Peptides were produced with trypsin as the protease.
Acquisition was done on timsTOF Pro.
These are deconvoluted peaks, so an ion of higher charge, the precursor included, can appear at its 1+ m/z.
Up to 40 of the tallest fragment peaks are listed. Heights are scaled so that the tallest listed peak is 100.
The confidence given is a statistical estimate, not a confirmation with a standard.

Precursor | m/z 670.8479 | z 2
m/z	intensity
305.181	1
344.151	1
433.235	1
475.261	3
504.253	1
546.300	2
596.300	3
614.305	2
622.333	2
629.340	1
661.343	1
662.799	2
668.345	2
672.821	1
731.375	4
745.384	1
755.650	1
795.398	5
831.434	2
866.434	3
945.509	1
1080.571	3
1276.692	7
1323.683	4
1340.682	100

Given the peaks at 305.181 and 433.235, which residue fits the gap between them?
Between the peaks lies a gap of 128.054, matching glutamine (Q), for which the residue mass is 128.059.

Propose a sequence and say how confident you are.
IM[Oxidation]K[hydroxyisobutyryl]AQAYQTGK
Certainty: 90%
Competing matches: none close

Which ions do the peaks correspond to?
305.181 is y3, 433.235 is y4, 475.261 is b3, 546.300 is b4, 596.300 is y5, 614.305 is y10^2, 745.384 is b6, 795.398 is y7, 866.434 is y8, 1080.571 is y9, 1340.682 is parent